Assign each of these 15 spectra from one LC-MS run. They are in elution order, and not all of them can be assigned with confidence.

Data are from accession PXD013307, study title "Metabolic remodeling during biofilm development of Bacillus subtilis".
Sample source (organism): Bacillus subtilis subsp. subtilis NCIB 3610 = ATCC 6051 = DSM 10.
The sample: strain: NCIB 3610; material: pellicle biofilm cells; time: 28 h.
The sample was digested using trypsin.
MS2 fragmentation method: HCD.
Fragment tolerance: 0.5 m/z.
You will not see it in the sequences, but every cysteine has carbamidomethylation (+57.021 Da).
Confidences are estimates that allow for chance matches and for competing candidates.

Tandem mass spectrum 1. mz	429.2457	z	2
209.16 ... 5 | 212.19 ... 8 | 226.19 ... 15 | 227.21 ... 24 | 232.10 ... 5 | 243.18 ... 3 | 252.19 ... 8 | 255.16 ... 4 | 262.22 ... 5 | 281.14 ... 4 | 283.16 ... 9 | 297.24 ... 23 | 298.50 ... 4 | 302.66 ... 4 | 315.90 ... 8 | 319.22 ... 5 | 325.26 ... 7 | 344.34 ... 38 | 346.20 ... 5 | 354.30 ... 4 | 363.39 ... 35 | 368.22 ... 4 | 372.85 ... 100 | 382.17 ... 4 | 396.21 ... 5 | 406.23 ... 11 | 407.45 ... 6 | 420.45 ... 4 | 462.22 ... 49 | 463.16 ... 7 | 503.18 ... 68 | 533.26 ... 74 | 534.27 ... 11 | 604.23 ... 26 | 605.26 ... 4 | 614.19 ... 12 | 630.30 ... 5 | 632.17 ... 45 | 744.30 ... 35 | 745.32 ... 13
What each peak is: y(2) +SR at 262.22, y(3) +T at 363.39, y(4) +V at 462.22, y(5) +A at 533.26, y(6) +A at 604.23, y(6)²⁺ at 302.66, y(7)²⁺ +T[Dehydrated] at 344.34, y(8) +G at 744.30, y(8)²⁺ at 372.85, b(4) at 325.26, b(5) +A at 396.21, y(3)-NH3 at 346.20, a(3) at 226.19, a(4) at 297.24, a(5) at 368.22, y(4)+i at 463.16, y(5)+i at 534.27, y(6)+i at 605.26, y(8)+i at 745.32
Match: LGT[Dehydrated]AAVTSR (90%)
Share of listed intensity explained: 65%
Protein match: Serine hydroxymethyltransferase (glyA, P39148)

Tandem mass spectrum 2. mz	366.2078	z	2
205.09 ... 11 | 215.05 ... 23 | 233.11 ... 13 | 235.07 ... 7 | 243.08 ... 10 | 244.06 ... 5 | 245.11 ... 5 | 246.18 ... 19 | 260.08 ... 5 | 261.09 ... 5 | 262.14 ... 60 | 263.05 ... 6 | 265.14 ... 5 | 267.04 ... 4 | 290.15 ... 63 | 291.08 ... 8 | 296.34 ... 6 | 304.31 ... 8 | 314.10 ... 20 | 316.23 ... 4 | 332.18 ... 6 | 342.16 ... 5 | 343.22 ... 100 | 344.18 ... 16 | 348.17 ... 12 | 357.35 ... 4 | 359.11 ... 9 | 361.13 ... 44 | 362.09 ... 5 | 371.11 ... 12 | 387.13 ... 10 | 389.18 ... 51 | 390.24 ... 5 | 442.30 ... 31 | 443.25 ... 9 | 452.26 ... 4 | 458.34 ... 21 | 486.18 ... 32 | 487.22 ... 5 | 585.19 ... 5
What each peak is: y(2) +VK at 246.18, y(3) +P at 343.22, y(4) +V at 442.30, b(3) +GS[Dehydrated]Y at 290.15, b(4) +V at 389.18, b(5) +P at 486.18, b(4)-H2O at 371.11, a(3) at 262.14, b(4)+i at 390.24, y(4)+i at 443.25, b(5)+i at 487.22
Match: GS[Dehydrated]YVPVK (85%)
Share of listed intensity explained: 57%
Protein match: ATP synthase subunit beta (atpD, P37809)

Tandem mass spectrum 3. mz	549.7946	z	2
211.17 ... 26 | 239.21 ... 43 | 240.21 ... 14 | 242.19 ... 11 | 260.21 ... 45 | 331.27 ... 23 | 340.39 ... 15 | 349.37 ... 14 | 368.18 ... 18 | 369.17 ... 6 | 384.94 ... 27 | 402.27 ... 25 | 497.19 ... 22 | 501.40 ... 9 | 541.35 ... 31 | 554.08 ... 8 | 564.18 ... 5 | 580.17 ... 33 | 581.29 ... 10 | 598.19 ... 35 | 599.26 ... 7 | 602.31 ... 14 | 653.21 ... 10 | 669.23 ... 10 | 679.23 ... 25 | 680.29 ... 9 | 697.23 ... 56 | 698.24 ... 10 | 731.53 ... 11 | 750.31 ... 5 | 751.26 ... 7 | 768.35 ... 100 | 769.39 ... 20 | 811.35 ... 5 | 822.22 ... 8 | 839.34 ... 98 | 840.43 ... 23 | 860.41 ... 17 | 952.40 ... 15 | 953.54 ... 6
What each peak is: y(2) +LK at 260.21, y(3) +A at 331.27, y(4) +A at 402.27, y(5) +V at 501.40, y(6) +T at 602.31, y(7) +E at 731.53, b(3) +QQE[Dehydrated] at 368.18, b(4) +E at 497.19, b(5) +T at 598.19, b(6) +V at 697.23, b(7) +A at 768.35, b(8) +A at 839.34, b(9) +L at 952.40, y(2)-H2O at 242.19, b(2)-H2O at 239.21, b(5)-H2O at 580.17, b(6)-H2O at 679.23, b(7)-H2O at 750.31, b(7)-NH3 at 751.26, a(8) at 811.35, b(3)+i at 369.17, b(5)-H2O+i at 581.29, b(5)+i at 599.26, b(6)+i at 698.24, b(7)+i at 769.39, b(8)+i at 840.43
Match: QQE[Dehydrated]ETVAALK (60%) / QQEE[Dehydrated]TVAALK (25%)
The doubt is over which residue is modified.
Protein match: 5-methyltetrahydropteroyltriglutamate--homocysteine methyltransferase (metE, P80877)

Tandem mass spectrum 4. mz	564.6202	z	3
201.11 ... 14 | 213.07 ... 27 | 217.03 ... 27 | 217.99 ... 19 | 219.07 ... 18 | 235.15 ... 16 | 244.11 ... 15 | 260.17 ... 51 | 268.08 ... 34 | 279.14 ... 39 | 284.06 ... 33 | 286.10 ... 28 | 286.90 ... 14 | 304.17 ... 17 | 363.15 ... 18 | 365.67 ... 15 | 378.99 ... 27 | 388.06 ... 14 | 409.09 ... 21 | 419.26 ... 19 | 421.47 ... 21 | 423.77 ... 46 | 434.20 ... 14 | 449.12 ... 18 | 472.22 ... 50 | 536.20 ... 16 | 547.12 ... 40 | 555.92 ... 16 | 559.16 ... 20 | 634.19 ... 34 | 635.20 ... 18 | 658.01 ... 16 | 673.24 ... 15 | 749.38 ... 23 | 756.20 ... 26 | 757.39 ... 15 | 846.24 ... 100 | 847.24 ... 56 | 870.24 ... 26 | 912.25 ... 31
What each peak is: y(2) +ER at 304.17, y(3)²⁺ +E at 217.03, y(5) +NS at 634.19, y(6) +D at 749.38, y(7) +P at 846.24, y(7)²⁺ at 423.77, b(5) at 559.16, b(6) +N at 673.24, b(7)²⁺ +T at 388.06, b(9)²⁺ +AP at 472.22, y(2)-H2O at 286.10, y(5)+i at 635.20, y(7)+i at 847.24
Match: KVALFNTAPDNSEER isolated at M+1 (99%)
Share of listed intensity explained: 42%
Protein match: AB hydrolase superfamily protein YclE (yclE, P94407)

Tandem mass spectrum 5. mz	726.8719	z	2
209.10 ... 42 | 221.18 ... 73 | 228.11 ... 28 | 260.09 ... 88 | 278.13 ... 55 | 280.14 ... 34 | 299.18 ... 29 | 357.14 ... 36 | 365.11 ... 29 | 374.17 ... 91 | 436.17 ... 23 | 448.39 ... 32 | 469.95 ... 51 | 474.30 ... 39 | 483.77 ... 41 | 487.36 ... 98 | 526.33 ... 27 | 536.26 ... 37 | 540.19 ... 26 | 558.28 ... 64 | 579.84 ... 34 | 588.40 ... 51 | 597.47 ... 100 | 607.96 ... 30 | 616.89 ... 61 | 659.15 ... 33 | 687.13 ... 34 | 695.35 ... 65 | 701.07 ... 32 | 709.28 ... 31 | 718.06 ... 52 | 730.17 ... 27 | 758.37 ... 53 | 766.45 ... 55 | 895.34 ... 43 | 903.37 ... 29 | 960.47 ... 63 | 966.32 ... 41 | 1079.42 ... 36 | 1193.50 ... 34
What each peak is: y(2) +LK at 260.09, y(3) +N at 374.17, y(4) +L at 487.36, y(5) +A at 558.28, y(6) +H at 695.35, y(7) +A at 766.45, y(8) +H at 903.37, y(9) +G at 960.47, y(11)²⁺ +SQ at 588.40, y(12)²⁺ +G at 616.89, b(2) +GY at 221.18, b(3) +G at 278.13, b(4) +S at 365.11, b(7) +QGH at 687.13, b(8) +A at 758.37, b(9) +H at 895.34, b(10) +A at 966.32, b(10)²⁺ at 483.77, b(11) +L at 1079.42, b(12) +N at 1193.50, a(8) at 730.17, y(5)-H2O or b(11)²⁺ at 540.19, p-H2O²⁺ at 718.06
Match: GYGSQGHAHALNLK (99%)
Share of listed intensity explained: 65%
Protein match: Ketol-acid reductoisomerase (NADP(+)) (ilvC, P37253)

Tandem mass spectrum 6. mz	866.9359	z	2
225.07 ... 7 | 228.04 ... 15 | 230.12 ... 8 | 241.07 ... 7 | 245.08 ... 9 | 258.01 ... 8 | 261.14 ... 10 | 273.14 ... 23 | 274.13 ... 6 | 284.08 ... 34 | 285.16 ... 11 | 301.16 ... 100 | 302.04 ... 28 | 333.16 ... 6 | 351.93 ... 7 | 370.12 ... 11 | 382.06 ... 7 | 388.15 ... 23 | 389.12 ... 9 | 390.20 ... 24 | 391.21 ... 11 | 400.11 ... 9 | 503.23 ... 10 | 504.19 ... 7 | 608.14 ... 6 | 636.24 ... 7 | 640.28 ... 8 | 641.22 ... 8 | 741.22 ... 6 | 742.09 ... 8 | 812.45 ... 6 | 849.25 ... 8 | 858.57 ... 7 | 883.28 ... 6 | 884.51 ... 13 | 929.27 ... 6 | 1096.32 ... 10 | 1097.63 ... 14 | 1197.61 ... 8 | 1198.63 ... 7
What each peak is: y(2) +WK at 333.16, y(3) +G at 390.20, y(4) +I at 503.23, y(5) +H at 640.28, y(6) +T at 741.22, y(7) +A at 812.45, y(12) at 1197.61, b(2) +YH at 301.16, b(3) +S at 388.15, b(5) +FT at 636.24, b(8) +GGV at 849.25, b(2)-NH3 at 284.08, b(3)-H2O at 370.12, a(2) at 273.14, a(5) at 608.14, y(12)+i at 1198.63
Match: YHSFTGGVAATHIGWK isolated at M+1 (99%)
Share of listed intensity explained: 55%
Protein match: Demethylmenaquinone methyltransferase (menG, P31113)

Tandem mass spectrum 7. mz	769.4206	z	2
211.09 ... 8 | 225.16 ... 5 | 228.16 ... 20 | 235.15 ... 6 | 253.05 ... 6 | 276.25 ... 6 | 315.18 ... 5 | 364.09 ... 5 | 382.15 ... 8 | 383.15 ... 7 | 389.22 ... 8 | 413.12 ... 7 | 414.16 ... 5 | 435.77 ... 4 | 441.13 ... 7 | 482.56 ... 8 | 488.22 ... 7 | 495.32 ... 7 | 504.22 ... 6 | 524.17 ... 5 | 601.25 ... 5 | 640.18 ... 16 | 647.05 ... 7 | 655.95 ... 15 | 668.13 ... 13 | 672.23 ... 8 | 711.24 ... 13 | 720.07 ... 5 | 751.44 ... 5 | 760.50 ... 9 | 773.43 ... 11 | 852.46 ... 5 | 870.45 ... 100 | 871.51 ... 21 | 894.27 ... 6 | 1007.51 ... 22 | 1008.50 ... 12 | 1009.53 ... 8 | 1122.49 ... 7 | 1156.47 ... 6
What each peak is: y(2) +TR at 276.25, y(3) +L at 389.22, y(4) +V at 488.22, y(5) +L at 601.25, y(6) +A at 672.23, y(7) +T at 773.43, y(8) +P at 870.45, y(8)²⁺ at 435.77, y(9) +H at 1007.51, y(9)²⁺ at 504.22, y(10) +D at 1122.49, y(12)²⁺ +ST at 655.95, y(13)²⁺ +Q at 720.07, b(2) +VQ at 228.16, b(3) +S at 315.18, b(6) +TDH at 668.13, y(8)-H2O at 852.46, b(2)-NH3 at 211.09, a(6) at 640.18, p-H2O²⁺ at 760.50, y(8)+i at 871.51, y(9)+i at 1008.50
Match: VQSTDHPTALVLTR (99%)
Share of listed intensity explained: 72%
Protein match: Transketolase (tkt, P45694)

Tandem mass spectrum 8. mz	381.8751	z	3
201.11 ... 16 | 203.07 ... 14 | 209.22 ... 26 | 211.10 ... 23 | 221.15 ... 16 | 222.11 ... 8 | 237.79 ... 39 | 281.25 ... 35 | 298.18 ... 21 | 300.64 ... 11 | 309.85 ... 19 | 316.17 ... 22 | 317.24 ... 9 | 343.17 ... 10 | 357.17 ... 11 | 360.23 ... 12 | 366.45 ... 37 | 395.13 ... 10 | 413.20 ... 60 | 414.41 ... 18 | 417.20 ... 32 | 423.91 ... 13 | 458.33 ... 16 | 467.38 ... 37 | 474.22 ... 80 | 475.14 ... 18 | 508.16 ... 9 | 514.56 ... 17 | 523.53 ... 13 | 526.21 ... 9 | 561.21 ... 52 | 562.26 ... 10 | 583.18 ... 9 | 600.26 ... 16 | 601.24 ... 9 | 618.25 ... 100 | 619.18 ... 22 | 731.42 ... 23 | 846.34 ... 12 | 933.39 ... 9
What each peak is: y(3) +GKR at 360.23, y(4) +G at 417.20, y(4)²⁺ at 209.22, y(5) +G at 474.22, y(5)²⁺ at 237.79, y(6) +S at 561.21, y(6)²⁺ at 281.25, y(7) +G at 618.25, y(7)²⁺ at 309.85, y(8) +L at 731.42, y(8)²⁺ at 366.45, y(9) +D at 846.34, y(9)²⁺ at 423.91, y(10) +S at 933.39, y(10)²⁺ at 467.38, b(2) +PL at 211.10, b(3) +S at 298.18, b(4) +D at 413.20, b(5) +L at 526.21, b(6) +G at 583.18, y(3)-NH3 at 343.17, y(7)-H2O at 600.26, y(7)-H2O²⁺ at 300.64, y(8)-H2O²⁺ at 357.17, y(10)-H2O²⁺ at 458.33, b(4)-H2O at 395.13, b(5)-H2O at 508.16, y(5)+i at 475.14, y(6)+i at 562.26, y(7)+i at 619.18
Match: PLSDLGSGGGKR (99%)
Share of listed intensity explained: 85%
Protein match: ATP synthase gamma chain (atpG, P37810)

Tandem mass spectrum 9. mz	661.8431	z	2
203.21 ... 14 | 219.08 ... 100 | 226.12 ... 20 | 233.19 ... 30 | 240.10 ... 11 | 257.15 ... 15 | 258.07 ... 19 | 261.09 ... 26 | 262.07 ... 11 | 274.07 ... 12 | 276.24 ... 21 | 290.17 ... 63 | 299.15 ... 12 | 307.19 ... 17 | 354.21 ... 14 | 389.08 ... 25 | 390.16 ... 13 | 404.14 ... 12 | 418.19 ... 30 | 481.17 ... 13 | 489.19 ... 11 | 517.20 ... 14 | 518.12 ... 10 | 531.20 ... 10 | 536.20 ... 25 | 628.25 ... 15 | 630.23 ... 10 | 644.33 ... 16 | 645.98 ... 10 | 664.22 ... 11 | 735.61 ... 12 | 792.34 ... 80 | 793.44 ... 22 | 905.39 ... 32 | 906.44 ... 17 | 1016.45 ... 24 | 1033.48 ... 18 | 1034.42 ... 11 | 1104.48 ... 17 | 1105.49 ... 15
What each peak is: y(2) +EK at 276.24, y(3) +L at 389.08, y(4) +F at 536.20, y(5) +Q at 664.22, y(7) +GA at 792.34, y(8) +I at 905.39, y(9) +Q at 1033.48, y(9)²⁺ at 517.20, y(10) +A at 1104.48, b(2) +M[Oxidation]A at 219.08, b(3) +A at 290.17, b(4) +Q at 418.19, b(5) +I at 531.20, y(2)-H2O at 258.07, y(9)-NH3 at 1016.45, y(7)+i at 793.44, y(8)+i at 906.44, y(9)+i at 1034.42, y(10)+i at 1105.49
Match: M[Oxidation]AAQIGAQFLEK (99%)
Share of listed intensity explained: 64%
Protein match: Alanine dehydrogenase (ald, Q08352)

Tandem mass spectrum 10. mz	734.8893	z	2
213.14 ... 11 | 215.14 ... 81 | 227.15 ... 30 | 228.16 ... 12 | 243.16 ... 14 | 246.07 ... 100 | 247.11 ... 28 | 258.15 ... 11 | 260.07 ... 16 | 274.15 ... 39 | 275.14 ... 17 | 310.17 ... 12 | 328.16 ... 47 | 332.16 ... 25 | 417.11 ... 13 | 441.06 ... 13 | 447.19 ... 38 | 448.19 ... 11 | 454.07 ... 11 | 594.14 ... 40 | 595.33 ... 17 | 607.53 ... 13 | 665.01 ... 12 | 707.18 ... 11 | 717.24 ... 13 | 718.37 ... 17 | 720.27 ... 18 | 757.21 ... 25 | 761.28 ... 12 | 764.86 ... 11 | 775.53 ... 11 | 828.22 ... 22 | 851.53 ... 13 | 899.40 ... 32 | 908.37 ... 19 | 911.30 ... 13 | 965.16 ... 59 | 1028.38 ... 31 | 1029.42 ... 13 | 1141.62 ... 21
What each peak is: y(2) +QK at 275.14, y(3) +G at 332.16, y(4) +N[Deamidated] at 447.19, y(5) +F at 594.14, y(6) +Y at 757.21, y(7) +A at 828.22, y(8) +A at 899.40, y(9) +E at 1028.38, y(10) +L at 1141.62, b(2) +TI at 215.14, b(3) +L at 328.16, y(2)-NH3 at 258.15, b(3)-H2O at 310.17, y(4)+i at 448.19, y(5)+i at 595.33, y(9)+i at 1029.42
Match: TILLEAAYFN[Deamidated]GQK (95%)
Share of listed intensity explained: 47%
Protein match: Phenylalanine--tRNA ligase beta subunit (pheT, P17922)

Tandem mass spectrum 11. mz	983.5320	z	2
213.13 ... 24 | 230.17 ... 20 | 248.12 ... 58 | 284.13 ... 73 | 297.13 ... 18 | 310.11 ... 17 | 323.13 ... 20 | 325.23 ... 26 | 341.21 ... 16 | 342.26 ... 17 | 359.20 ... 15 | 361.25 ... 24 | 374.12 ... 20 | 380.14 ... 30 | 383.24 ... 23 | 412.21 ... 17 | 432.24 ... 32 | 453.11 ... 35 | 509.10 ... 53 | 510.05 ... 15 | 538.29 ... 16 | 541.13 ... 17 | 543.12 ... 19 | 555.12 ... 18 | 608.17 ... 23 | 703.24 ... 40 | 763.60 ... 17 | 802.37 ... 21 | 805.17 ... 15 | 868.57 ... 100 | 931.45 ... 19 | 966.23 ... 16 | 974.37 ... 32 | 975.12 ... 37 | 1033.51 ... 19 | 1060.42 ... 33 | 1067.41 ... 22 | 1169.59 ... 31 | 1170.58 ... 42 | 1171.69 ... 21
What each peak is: y(2) +TK at 248.12, y(3) +L at 361.25, y(4) +A at 432.24, y(9) at 1033.51, y(10) +H at 1170.58, y(13)²⁺ +NQI at 763.60, y(15)²⁺ +PL at 868.57, b(5) at 555.12, y(2)-H2O at 230.17, b(2)-H2O at 213.13, b(3)-H2O at 310.11, b(5)-NH3 at 538.29, p-H2O²⁺ at 974.37, y(10)+i at 1171.69
Match: ETPLNQIHLEN[Deamidated]MLALTK (70%) / ETPLNQIHLENMLALTK isolated at M+1 (15%)
The extra dalton could be deamidation or an isotope peak.
Protein match: Probable UbiX-like flavin prenyltransferase (bsdB, P94404)

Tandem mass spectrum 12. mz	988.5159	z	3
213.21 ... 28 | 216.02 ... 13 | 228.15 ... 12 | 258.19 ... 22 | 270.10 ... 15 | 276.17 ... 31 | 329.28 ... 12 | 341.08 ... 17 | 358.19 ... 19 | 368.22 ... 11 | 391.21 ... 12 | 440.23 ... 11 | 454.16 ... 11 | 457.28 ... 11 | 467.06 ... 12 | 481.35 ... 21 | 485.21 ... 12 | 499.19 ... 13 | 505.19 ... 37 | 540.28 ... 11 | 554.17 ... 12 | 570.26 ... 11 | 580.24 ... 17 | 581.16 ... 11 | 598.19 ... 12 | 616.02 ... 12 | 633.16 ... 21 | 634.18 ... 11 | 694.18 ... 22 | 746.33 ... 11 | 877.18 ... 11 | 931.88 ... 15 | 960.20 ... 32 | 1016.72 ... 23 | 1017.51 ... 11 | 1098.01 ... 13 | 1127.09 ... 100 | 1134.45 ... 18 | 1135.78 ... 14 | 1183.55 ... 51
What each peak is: y(2) +EK at 276.17, y(3) +D at 391.21, y(5) +GG at 505.19, y(6) +Q at 633.16, y(7) +I at 746.33, y(10) +EQM at 1134.45, y(17)²⁺ at 931.88, y(18)²⁺ +G at 960.20, y(19)²⁺ +L at 1016.72, y(20)²⁺ +Y at 1098.01, y(22)²⁺ +LG at 1183.55, b(2) +LV at 213.21, b(3) +G at 270.10, b(6) +TGG at 485.21, b(7) +L at 598.19, y(2)-H2O at 258.19, b(7)-H2O at 580.24, a(6) at 457.28, y(6)+i at 634.18
Match: LVGTGGLLGYLGTNDAVKVEQMIQGGDEK isolated at M+1 (85%) / LVGTGGLLGYLGTN[Deamidated]DAVKVEQMIQGGDEK (15%)
The extra dalton could be deamidation or an isotope peak.
Share of listed intensity explained: 52%
Protein match: Probable butyrate kinase (buk, P54532)

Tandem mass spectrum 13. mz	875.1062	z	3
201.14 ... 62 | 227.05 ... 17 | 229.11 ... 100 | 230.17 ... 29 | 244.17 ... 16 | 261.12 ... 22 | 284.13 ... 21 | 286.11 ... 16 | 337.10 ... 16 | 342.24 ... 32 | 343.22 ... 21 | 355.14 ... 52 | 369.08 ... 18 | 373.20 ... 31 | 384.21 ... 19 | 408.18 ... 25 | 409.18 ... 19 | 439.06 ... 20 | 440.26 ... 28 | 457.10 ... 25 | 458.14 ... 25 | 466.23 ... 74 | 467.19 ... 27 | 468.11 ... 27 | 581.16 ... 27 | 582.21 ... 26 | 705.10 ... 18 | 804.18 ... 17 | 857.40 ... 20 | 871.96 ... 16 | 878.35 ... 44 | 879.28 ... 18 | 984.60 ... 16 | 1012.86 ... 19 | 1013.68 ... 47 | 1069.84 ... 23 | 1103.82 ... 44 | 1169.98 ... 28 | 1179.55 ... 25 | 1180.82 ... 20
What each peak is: y(3) +YRK at 466.23, y(4) +N[Deamidated] at 581.16, y(7) +PEA at 878.35, y(17)²⁺ at 984.60, y(19)²⁺ +LG at 1069.84, y(21)²⁺ +SL at 1169.98, b(3) +TAI at 286.11, b(4) +S at 373.20, b(4)-H2O at 355.14, b(5)-H2O at 468.11, y(18)²⁺ or b(20)-H2O²⁺ at 1012.86, y(3)+i at 467.19, y(7)+i at 879.28
Match: TAISLLGLLDSEADTMNPEAN[Deamidated]YRK (80%) / TAISLLGLLDSEADTMNPEANYR[Deamidated]K (5%)
The doubt is over which residue is modified.
Protein match: Citrate synthase 2 (citZ, P39120)

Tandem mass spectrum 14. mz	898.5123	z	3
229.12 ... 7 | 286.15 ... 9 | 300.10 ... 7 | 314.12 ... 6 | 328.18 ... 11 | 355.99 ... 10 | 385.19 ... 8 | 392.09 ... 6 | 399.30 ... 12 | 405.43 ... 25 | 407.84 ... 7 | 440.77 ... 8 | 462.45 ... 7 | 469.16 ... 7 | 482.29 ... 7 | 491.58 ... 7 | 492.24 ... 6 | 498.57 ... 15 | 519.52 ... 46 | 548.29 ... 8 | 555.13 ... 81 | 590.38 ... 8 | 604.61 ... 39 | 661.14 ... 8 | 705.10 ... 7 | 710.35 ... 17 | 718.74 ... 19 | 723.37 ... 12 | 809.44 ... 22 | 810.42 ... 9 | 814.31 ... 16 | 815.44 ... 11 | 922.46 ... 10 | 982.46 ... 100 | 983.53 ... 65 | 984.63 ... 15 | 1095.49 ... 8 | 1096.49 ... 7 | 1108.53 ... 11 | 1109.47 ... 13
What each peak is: y(8) at 814.31, y(8)²⁺ at 407.84, y(10) +PA at 982.46, y(10)²⁺ at 491.58, y(11) +L at 1095.49, y(11)²⁺ at 548.29, b(4) at 469.16, b(6) +QL at 710.35, b(6)²⁺ at 355.99, b(7) +V at 809.44, b(7)²⁺ at 405.43, b(8) +L at 922.46, b(9)²⁺ +D at 519.52, b(10) +A at 1108.53, b(10)²⁺ at 555.13, b(11)²⁺ +V at 604.61, b(12)²⁺ +L at 661.14, b(13)²⁺ +D at 718.74, y(3)-NH3 at 314.12, y(4)-NH3 at 385.19, b(7)+i at 810.42, y(8)+i at 815.44, y(10)+i at 983.53
Match: NK[Butyryl]GVQLVLDAVLDYLPAPTDVAAIK (40%)

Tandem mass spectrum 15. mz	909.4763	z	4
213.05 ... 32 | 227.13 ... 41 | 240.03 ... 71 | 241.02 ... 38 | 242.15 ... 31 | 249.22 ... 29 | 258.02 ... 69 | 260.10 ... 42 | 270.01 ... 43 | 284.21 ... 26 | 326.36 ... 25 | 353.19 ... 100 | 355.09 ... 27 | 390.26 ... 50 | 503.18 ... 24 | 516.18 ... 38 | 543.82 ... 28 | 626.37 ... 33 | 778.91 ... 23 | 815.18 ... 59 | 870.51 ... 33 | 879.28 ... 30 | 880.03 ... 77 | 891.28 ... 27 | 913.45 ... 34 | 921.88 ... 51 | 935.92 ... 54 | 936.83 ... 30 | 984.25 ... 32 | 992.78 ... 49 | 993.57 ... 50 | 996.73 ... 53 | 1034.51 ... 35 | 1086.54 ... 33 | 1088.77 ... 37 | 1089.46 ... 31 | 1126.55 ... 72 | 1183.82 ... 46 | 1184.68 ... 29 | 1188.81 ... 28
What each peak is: y(2) +LK at 260.10, y(9) at 1086.54, y(9)²⁺ at 543.82, y(15)²⁺ at 935.92, y(16)²⁺ +L at 992.78, y(20)²⁺ at 1183.82, y(25)³⁺ at 996.73, y(26)³⁺ +L at 1034.51, y(27)³⁺ +Y at 1088.77, b(2) +EQ at 258.02, b(2)-H2O at 240.03, b(4)-H2O at 516.18
Match: EQLYLLLHEEPDGLLLETYYDLEEAREVLK isolated at M+1 (90%)
Share of listed intensity explained: 33%
Protein match: Bifunctional homocysteine S-methyltransferase/5,10-methylenetetrahydrofolate reductase (yitJ, O06745)